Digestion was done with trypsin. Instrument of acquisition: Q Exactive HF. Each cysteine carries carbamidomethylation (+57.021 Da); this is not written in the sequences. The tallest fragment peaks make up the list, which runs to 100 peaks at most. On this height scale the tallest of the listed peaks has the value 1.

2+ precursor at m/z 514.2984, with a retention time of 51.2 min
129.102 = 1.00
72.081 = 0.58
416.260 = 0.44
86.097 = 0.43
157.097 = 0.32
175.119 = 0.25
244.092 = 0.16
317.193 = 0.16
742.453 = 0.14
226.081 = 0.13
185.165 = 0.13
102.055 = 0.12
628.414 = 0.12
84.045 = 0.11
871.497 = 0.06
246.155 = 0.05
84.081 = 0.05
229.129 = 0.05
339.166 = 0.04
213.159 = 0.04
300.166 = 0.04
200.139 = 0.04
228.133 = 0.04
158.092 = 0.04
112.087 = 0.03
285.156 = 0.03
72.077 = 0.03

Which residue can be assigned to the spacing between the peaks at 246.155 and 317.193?
The spacing comes out at 71.038. That corresponds to alanine (A), residue mass 71.037.

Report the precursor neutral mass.
1026.582 Da, found by subtracting 1.00728 from the m/z and multiplying the difference by 2.

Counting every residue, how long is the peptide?
Length: 10 residues.

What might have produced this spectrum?
1. GVENLVVAAR (prob. 99%)

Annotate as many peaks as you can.
129.102 [a2] | 72.081 [Imm-V] | 416.260 [y4] | 86.097 [Imm-L/I] | 157.097 [b2] | 175.119 [y1] | 244.092 [int(EN)] | 317.193 [y3] | 742.453 [y7] | 226.081 [int(EN-H2O)] | 185.165 [int(LV-CO)] | 102.055 [Imm-E] | 628.414 [y6] | 84.045 [Imm-E-H2O] | 871.497 [y8] | 246.155 [y2] | 229.129 [y2-NH3] | 213.159 [int(LV)] | 300.166 [y3-NH3] | 200.139 [int(NL-CO)] | 228.133 [int(NL)] | 158.092 [y1-NH3] | 112.087 [Imm-R-NH3]

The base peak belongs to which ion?
Identity of m/z 129.102: a2 - the first 2 residues (GV), charge 1+, minus CO.

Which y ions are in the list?
y1, y2, y3, y4, y6, y7 and y8.